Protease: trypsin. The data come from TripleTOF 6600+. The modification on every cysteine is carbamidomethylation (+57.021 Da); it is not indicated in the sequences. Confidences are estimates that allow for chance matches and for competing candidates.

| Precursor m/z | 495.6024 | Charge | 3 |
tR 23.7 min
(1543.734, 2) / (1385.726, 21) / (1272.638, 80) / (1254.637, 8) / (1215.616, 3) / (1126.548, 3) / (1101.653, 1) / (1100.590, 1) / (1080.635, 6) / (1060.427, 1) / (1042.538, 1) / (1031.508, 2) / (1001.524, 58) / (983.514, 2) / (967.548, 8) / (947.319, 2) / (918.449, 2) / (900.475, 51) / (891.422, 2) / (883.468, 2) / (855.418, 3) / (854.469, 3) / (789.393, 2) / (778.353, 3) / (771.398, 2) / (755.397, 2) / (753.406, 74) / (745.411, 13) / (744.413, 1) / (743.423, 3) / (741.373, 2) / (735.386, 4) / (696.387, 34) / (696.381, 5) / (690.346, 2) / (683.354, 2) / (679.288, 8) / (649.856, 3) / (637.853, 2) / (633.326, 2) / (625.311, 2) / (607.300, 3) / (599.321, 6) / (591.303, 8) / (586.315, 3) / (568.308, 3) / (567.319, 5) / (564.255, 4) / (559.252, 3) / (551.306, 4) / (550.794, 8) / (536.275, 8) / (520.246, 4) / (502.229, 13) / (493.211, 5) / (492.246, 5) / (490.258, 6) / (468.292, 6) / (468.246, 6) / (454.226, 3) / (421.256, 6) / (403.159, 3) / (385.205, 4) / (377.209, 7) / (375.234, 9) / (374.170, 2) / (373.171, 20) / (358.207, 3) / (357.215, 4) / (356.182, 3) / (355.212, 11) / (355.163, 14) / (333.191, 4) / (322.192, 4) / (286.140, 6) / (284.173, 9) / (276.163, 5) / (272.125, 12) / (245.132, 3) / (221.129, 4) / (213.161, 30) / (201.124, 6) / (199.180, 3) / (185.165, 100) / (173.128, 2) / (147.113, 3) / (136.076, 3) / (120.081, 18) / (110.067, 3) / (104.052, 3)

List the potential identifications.
VIGDVTFGPMLAHK (prob. 99%)

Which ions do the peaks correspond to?
147.11 y1, 284.17 y2, 355.21 y3, 468.29 y4, 696.39 y6, 753.41 y7, 377.21 y7(2+), 900.48 y8, 1001.52 y9, 1100.59 y10, 550.79 y10(2+), 1215.62 y11, 1272.64 y12, 1385.73 y13, 213.16 b2, 385.21 b4, 983.51 y9-H2O, 1254.64 y12-H2O, 567.32 b6-H2O, 771.40 b8-H2O, 185.17 a2, 357.22 a4, 173.13 internal-VT-CO, 201.12 internal-VT, 245.13 internal-ML, 272.13 internal-GDV, 286.14 internal-IGD, 373.17 internal-GDVT, 104.05 immonium M, 120.08 immonium F

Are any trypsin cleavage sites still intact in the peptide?
Zero missed sites.

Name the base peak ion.
The peak at m/z 185.165 comes from a2, that is, the first 2 residues (VI), charge 1+, minus CO.